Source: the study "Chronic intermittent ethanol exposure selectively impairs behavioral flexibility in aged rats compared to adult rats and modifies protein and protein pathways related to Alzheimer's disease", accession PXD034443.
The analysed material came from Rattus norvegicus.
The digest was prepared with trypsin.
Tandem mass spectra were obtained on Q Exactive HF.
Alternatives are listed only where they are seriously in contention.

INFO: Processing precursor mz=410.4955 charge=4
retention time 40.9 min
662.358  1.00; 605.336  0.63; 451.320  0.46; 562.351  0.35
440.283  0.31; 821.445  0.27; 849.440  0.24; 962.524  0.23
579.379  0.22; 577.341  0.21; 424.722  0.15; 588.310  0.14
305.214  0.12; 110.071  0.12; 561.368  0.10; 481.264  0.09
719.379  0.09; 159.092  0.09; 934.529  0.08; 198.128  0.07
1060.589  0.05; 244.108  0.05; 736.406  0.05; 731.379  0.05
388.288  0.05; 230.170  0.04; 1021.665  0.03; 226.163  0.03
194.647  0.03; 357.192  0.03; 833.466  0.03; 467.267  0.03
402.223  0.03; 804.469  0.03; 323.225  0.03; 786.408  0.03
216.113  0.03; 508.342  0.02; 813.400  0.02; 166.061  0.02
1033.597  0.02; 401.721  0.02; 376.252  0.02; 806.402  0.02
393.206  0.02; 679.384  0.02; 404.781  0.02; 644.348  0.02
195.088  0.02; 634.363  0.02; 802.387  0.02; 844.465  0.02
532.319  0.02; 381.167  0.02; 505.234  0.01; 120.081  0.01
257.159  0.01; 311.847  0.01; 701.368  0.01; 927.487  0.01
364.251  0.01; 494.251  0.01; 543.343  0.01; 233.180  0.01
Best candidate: [+304.2071]-YHGWLVQK[+304.2071]
Confidence in the match: confident
Molecular formula: C66[13C]14H121N15[15N]4O17
Mass error: -0.6 ppm
Explained intensity: 68%
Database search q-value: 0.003
Precursor neutral mass: 1637.953 Da
Order not fixed by the main ion series: Y1-H2
What each peak is: 110.071: immonium H; 159.092: immonium W; 195.088: internal HG; 216.113: internal GW-CO; 226.163: y1++; 244.108: internal GW; 305.214: whole tag; 357.192: internal GWL; 381.167: internal HGW; 424.722: b4++; 440.283: a1+; 451.320: y1+; 481.264: b5++; 494.251: internal HGWL; 561.368: y2-H2O+; 562.351: y2-NH3+; 577.341: a2+; 579.379: y2+; 605.336: b2+; 634.363: a3+; 644.348: b3-H2O+; 662.358: b3+; 1060.589: b6+